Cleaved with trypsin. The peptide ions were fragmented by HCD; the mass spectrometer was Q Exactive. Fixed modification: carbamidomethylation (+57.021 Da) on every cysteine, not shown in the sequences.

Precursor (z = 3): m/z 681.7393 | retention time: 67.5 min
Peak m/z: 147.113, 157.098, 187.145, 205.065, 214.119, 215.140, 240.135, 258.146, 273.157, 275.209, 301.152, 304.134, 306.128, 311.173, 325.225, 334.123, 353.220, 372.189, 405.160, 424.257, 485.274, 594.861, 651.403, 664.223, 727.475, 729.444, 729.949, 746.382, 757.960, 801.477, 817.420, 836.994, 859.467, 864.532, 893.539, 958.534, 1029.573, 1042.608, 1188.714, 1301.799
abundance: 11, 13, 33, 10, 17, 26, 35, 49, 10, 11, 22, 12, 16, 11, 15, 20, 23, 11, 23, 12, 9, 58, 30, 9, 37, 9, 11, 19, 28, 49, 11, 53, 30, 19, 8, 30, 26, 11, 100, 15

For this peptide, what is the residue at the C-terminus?
Lysine [K].

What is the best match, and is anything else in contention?
GVTIASGGVLPNIHPELLKK, 0.99

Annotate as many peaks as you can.
- y1, 147.113
- y2, 275.209
- y6, 727.475
- y7, 864.532
- y10, 1188.714
- y10^2, 594.861
- y11, 1301.799
- y11^2, 651.403
- y13^2, 729.444
- y14^2, 757.960
- y15^2, 801.477
- y16^2, 836.994
- y17^2, 893.539
- b2, 157.098
- b3, 258.146
- b3-H2O, 240.135
- b4-H2O, 353.220
- b5-H2O, 424.257
- TI-CO internal, 187.145
- GGV internal, 214.119
- TI internal, 215.140
- SGGV internal, 301.152
- y13^2 13C, 729.949

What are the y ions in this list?
y1, y2, y6, y7, y10, y11, y13, y14, y15, y16 and y17.

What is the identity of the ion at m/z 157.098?
Peak m/z 157.098 -> b2: the first 2 residues (GV), charge 1+.